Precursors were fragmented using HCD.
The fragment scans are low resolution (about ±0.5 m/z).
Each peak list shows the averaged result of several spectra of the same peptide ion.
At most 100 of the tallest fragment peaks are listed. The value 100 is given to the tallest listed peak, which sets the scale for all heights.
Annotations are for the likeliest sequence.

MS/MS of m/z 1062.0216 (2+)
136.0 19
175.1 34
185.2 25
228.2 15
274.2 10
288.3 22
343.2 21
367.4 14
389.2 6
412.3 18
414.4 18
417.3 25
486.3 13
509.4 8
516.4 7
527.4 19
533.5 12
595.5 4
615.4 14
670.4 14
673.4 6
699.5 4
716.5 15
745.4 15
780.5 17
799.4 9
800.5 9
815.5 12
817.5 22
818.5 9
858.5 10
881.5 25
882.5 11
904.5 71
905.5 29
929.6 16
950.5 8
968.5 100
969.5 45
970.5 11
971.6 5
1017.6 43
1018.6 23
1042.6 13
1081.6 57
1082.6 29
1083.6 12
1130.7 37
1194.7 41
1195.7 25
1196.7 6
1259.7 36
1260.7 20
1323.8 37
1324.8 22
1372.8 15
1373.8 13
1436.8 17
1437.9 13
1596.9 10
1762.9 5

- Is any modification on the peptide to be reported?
  Yes, list carbamidomethylation on C6 and oxidation on M14.

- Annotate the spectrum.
  968.5,y8
904.5,y15-H2O^2
1081.6,y9
969.5,y8+i
1194.7,y10
1323.8,y11
175.1,y1
1082.6,y9+i
1195.7,y10+i
417.3,y3
185.2,b2
881.5,y7
1324.8,y11+i
288.3,y2
527.4,b5
412.3,b4
1436.8,y12
780.5,y6
929.6,b8
670.4,b6-NH3
1437.9,y12+i
1042.6,b9
882.5,y7+i
1596.9,y13
800.5,b7
509.4,b5-H2O
950.5,y8-H2O

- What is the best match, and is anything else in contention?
  LAINDC[+57.0215]LELLSTTM[+15.9949]DELR
Assignment confidence: confident, 99%

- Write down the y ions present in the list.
  y1, y2, y3, y6, y7, y8, y9, y10, y11, y12 and y13.

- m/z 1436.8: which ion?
  m/z 1436.8 is y12: the last 12 residues (LELLSTTMDELR), charge 1+.